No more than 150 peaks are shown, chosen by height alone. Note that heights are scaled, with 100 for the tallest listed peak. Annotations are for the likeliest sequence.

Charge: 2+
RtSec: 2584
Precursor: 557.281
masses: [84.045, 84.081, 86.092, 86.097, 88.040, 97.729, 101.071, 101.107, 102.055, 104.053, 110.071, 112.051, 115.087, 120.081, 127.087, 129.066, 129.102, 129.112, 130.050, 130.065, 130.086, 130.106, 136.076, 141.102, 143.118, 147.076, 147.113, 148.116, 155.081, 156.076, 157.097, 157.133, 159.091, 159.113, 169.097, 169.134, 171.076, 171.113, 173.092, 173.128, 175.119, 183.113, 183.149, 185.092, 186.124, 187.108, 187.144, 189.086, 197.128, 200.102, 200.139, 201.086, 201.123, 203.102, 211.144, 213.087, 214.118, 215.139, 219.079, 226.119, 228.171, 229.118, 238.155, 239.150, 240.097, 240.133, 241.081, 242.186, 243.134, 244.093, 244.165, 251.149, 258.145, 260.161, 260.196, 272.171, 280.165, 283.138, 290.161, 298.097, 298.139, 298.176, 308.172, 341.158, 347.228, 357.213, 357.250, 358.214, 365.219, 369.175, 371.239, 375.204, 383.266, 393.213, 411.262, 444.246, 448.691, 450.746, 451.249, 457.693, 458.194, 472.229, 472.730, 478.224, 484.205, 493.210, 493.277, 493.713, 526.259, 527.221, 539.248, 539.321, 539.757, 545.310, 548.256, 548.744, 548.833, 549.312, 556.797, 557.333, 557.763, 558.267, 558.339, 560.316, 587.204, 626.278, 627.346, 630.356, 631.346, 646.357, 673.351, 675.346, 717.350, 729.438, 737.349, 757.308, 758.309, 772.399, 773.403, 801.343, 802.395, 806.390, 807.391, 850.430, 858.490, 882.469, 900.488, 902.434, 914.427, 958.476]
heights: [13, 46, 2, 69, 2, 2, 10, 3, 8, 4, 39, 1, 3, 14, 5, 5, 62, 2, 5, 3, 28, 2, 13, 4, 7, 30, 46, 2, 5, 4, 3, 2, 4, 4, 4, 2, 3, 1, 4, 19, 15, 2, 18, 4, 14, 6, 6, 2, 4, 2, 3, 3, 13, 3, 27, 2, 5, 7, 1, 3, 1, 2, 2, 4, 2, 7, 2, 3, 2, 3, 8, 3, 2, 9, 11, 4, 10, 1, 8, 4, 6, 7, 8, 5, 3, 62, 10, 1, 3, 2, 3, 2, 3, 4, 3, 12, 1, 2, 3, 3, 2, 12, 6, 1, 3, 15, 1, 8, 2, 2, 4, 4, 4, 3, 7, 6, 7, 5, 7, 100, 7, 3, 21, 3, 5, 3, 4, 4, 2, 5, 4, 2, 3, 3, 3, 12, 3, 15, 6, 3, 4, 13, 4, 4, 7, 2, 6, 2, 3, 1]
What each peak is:
84.081: imm. K-NH3
86.097: imm. L/I
101.107: imm. K
104.053: imm. M
110.071: imm. H
129.102: y1-H2O
130.086: y1-NH3
143.118: a2
147.113: y1
148.116: y1 13C
171.113: b2
242.186: y2-H2O
260.196: y2
290.161: b3-H2O
308.172: b3
357.250: y3
472.229: y8++
472.730: y8++ 13C
545.310: y5
626.278: b6
646.357: y6
757.308: b7
758.309: b7 13C
806.390: y7
807.391: y7 13C
Interpretation: GLHC[Carbamidomethyl]TGMPIK
Match probability: 99%
Molecular formula: C47H80N14O13S2 | Calculated monoisotopic mass: 1112.5471 Da | Share of listed intensity explained: 34% | Backbone bonds with an ion: 8 of 9 | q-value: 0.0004 | Protein match: Leucine--tRNA ligase, cytoplasmic (Lars1, Q8BMJ2) | Residues: 91-100 | Protein's organism: Mus musculus

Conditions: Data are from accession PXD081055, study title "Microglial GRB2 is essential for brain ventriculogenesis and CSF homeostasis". Material from Mus musculus was analysed. Whole brain lysed in RIPA, reduced, alkylated, chloroform/methanol precipitated, LysC/trypsin digested, C18 desalted; nanoLC (nanoACQUITY C18, 180 min gradient) on Q Exactive Plus, data-dependent top-20 HCD, label-free quantification. Sample conditions: material: whole brain; genotype: wild type (Grb2 fl/fl control). Protein cleavage by trypsin. MS instrument: Q Exactive Plus | fragmentation: HCD.